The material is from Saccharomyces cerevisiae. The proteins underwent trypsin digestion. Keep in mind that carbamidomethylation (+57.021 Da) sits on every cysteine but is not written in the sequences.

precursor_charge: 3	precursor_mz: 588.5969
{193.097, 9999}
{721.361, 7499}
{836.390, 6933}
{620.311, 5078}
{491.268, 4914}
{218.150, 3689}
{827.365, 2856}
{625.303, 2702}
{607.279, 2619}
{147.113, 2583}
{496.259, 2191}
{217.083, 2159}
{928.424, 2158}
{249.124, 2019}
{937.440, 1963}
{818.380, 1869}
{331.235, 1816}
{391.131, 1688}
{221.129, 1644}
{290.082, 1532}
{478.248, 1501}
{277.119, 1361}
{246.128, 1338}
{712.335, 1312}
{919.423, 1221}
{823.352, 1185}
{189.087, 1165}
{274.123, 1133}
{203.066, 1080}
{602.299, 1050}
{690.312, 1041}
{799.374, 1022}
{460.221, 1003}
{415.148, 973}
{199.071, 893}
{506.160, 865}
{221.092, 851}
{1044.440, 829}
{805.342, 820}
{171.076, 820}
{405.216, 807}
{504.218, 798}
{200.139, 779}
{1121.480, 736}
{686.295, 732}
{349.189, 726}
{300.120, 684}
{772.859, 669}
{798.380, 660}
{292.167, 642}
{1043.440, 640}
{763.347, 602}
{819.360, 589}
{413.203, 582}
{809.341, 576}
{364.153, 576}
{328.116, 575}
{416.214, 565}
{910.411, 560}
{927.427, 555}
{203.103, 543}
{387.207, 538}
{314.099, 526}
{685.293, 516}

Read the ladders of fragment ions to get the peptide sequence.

A neutral mass of 1762.769 Da follows from the precursor at m/z 588.5969 with charge 3+.

y series from the C-terminal end, starting value H2O + H+ (19.018):
y1 147.113: +128.095 = K
y2 218.150: +71.037 = A
y3 331.235: +113.085 = L/I
y4 491.268: +160.033 = C(+57.02)
y5 620.311: +129.043 = E
y6 721.361: +101.050 = T
y7 836.390: +115.029 = D
y8 937.440: +101.050 = T
From the last y ion to the intact peptide (MH+): 826.34 = unidentified residues

Start at 1.007 (a proton) and follow the b series from the N-terminus:
b2 221.092: +220.085 = a gap consistent with G + Y
b3 349.189: +128.097 = K
b4 496.259: +147.070 = F
b5 625.303: +129.044 = E
b6 712.335: +87.032 = S
b7 827.365: +115.030 = D
b8 928.424: +101.059 = T
b9 1043.440: +115.016 = D

Sequence with mass gaps: <gap 220.085>KFESDTDTECLAK. Any L could be I.

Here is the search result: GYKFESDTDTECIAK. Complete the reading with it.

GY weighs 220.085, for the gap of 220.085.
The peptide's calculated mass is 1762.772 Da.

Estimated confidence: very strong, 99%
Interpreted peaks: 147.113 [y1 +K], 218.150 [y2 +A], 331.235 [y3 +I], 491.268 [y4 +C], 620.311 [y5 +E], 721.361 [y6 +T], 836.390 [y7 +D], 937.440 [y8 +T], 221.092 [b2 +GY], 349.189 [b3 +K], 496.259 [b4 +F], 625.303 [b5 +E], 712.335 [b6 +S], 827.365 [b7 +D], 928.424 [b8 +T], 1043.440 [b9 +D], 809.341 [b14++], 200.139 [y2-H2O], 602.299 [y5-H2O], 818.380 [y7-H2O], 819.360 [y7-NH3], 919.423 [y8-H2O], 460.221 [y8-H2O++], 1121.480 [y10-H2O], 763.347 [y13-H2O++], 478.248 [b4-H2O], 910.411 [b8-H2O], 193.097 [a2], 189.087 [internal ES-CO], 199.071 [internal ES-H2O], 203.066 [internal SD], 217.083 [internal ES], 246.128 [internal CI-CO], 249.124 [internal FE-CO], 274.123 [internal CI], 277.119 [internal FE], 290.082 [internal EC], 292.167 [internal YK], 364.153 [internal FES], 387.207 [internal KFE-H2O], 391.131 [internal TEC], 405.216 [internal KFE], 504.218 [internal TECI], 506.160 [internal DTEC], 1044.440 [b9 iso1]